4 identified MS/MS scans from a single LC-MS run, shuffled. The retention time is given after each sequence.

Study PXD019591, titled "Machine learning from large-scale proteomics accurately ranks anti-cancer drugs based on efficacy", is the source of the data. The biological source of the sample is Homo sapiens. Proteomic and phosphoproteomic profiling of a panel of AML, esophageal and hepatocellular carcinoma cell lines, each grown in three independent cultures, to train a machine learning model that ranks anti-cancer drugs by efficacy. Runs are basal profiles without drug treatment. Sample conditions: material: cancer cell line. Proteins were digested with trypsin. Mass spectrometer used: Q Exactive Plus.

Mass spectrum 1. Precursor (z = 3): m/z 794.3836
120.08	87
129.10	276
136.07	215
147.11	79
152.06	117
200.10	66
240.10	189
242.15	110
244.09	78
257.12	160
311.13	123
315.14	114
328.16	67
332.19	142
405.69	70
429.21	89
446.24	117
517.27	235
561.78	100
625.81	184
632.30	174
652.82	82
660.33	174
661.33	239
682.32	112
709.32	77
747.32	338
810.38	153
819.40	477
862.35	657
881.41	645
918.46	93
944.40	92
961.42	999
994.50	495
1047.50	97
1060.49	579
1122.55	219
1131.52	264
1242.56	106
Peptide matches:
#1 KQFYDQALQQAVVDDDANNAK [near certain, 99%]
What each peak is:
120.08	87	b2-18(2+)
129.10	276	y1-18
136.07	215	n/a
147.11	79	y1
152.06	117	n/a
200.10	66	int(QA)
240.10	189	n/a
242.15	110	int(LQ)
244.09	78	int(DQ)
257.12	160	int(QQ)
311.13	123	n/a
315.14	114	n/a
328.16	67	int(QQA)
332.19	142	y3
405.69	70	b6(2+)
429.21	89	y4-17
446.24	117	y4
517.27	235	y5
561.78	100	b9(2+)
625.81	184	b10(2+)
632.30	174	y6
652.82	82	b11-17(2+)
660.33	174	n/a
661.33	239	b11(2+)
682.32	112	b5
709.32	77	n/a
747.32	338	y7
810.38	153	b6
819.40	477	n/a
862.35	657	y8
881.41	645	b7
918.46	93	n/a
944.40	92	y9-17
961.42	999	y9
994.50	495	b8
1047.50	97	n/a
1060.49	579	y10
1122.55	219	b9
1131.52	264	y11
1242.56	106	y12-17
tR = 46.6 min

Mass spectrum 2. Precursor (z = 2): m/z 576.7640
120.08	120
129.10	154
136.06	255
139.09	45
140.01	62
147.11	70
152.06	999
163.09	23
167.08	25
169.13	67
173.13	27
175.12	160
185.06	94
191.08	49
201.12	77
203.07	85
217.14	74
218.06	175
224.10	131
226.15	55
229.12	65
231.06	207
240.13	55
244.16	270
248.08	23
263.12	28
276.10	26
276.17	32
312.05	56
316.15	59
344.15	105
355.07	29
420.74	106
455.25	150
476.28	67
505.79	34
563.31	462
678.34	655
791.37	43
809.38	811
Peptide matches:
#1 DDIMDSSLTR [near certain, 99%]
What each peak is:
120.08	120	n/a
129.10	154	n/a
136.06	255	n/a
139.09	45	n/a
140.01	62	n/a
147.11	70	n/a
152.06	999	n/a
163.09	23	n/a
167.08	25	n/a
169.13	67	n/a
173.13	27	int(SL-28)
175.12	160	y1
185.06	94	n/a
191.08	49	n/a
201.12	77	int(SL)
203.07	85	a2
217.14	74	n/a
218.06	175	n/a
224.10	131	n/a
226.15	55	n/a
229.12	65	int(DI)
231.06	207	b2
240.13	55	n/a
244.16	270	n/a
248.08	23	n/a
263.12	28	n/a
276.10	26	n/a
276.17	32	y2
312.05	56	n/a
316.15	59	a3
344.15	105	b3
355.07	29	n/a
420.74	106	n/a
455.25	150	n/a
476.28	67	y4
505.79	34	n/a
563.31	462	y5
678.34	655	y6
791.37	43	y7-18
809.38	811	y7
tR = 45.0 min

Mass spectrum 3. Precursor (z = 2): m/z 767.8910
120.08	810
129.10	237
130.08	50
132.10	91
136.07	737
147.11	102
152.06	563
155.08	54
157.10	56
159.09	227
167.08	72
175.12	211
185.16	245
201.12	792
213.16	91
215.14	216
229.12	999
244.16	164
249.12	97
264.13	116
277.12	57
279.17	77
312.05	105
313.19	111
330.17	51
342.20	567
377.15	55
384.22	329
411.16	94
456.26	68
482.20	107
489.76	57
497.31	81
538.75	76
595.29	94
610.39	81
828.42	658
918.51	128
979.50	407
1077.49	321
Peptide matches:
#1 DILVQEELLAS(ph)PK [near certain, 99%]
What each peak is:
120.08	810	n/a
129.10	237	y1-18
130.08	50	n/a
132.10	91	n/a
136.07	737	n/a
147.11	102	y1
152.06	563	n/a
155.08	54	n/a
157.10	56	n/a
159.09	227	n/a
167.08	72	n/a
175.12	211	n/a
185.16	245	int(LV-28)
201.12	792	a2
213.16	91	int(LV)
215.14	216	n/a
229.12	999	b2
244.16	164	y2
249.12	97	n/a
264.13	116	n/a
277.12	57	n/a
279.17	77	n/a
312.05	105	n/a
313.19	111	y3-98
330.17	51	n/a
342.20	567	b3
377.15	55	n/a
384.22	329	y4-98
411.16	94	y3
456.26	68	n/a
482.20	107	y4
489.76	57	n/a
497.31	81	y5-98
538.75	76	y9-18(2+)
595.29	94	y5
610.39	81	y6-98
828.42	658	n/a
918.51	128	n/a
979.50	407	n/a
1077.49	321	y9-17
tR = 63.0 min

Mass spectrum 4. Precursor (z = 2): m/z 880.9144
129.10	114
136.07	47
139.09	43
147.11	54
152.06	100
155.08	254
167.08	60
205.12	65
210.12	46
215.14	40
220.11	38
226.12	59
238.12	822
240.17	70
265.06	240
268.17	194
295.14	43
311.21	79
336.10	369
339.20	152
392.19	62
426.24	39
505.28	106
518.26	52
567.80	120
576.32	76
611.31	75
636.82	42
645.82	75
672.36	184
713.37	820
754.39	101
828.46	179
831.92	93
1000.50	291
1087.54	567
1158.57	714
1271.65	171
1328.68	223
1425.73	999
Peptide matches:
#1 S(ph)PAPGLASGDRPPSVSSV [near certain, 99%]
What each peak is:
129.10	114	n/a
136.07	47	n/a
139.09	43	n/a
147.11	54	n/a
152.06	100	n/a
155.08	254	int(PG)
167.08	60	b2-98
205.12	65	y2
210.12	46	n/a
215.14	40	n/a
220.11	38	n/a
226.12	59	int(APG)
238.12	822	b3-98
240.17	70	n/a
265.06	240	b2
268.17	194	int(PGL)
295.14	43	n/a
311.21	79	n/a
336.10	369	b3
339.20	152	int(APGL)
392.19	62	b5-98
426.24	39	int(PGLAS)
505.28	106	b6-98
518.26	52	n/a
567.80	120	n/a
576.32	76	b7-98
611.31	75	n/a
636.82	42	b14-98(2+)
645.82	75	n/a
672.36	184	y7
713.37	820	y15(2+)
754.39	101	n/a
828.46	179	y8
831.92	93	parent-98(2+)
1000.50	291	y10
1087.54	567	y11
1158.57	714	y12
1271.65	171	y13
1328.68	223	y14
1425.73	999	y15
tR = 48.4 min